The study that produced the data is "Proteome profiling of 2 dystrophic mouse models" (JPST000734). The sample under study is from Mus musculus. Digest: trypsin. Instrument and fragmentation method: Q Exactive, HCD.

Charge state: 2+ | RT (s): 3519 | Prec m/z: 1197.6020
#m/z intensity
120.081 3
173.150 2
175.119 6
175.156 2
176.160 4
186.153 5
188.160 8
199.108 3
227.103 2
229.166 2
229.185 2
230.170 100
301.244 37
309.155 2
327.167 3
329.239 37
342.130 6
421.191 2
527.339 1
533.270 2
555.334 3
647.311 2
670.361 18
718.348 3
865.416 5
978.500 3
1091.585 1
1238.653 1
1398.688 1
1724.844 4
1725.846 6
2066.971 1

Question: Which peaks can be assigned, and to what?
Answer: 175.119: y1 +R, 533.270: y4 +QTE, 647.311: y5 +N, 718.348: y6 +A, 865.416: y7 +F, 978.500: y8 +L, 1091.585: y9 +L, 1238.653: y10 +F, 1398.688: y11 +C(+57.02), 1724.844: y14 +PTQ, 329.239: b1 +(+229.16)-V, 555.334: b3 +PE, 670.361: b4 +D, 301.244: a1, 527.339: a3, 199.108: int PT, 227.103: int PE, 309.155: int PTQ-H2O, 327.167: int PTQ, 342.130: int PED, 421.191: int C(+57.02)FL, 120.081: imm F, 230.170: intact tag, 1725.846: y14 iso1

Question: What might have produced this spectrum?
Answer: (+229.16)-VPEDPTQC(+57.02)FLLFANQTER
How sure: almost certain, 99%

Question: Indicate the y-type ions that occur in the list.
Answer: y1, y4, y5, y6, y7, y8, y9, y10, y11 and y14.

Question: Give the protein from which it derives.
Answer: NADH-cytochrome b5 reductase 1 (Cyb5r1, Q9DB73), residues 201 to 218.

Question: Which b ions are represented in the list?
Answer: b1, b3 and b4.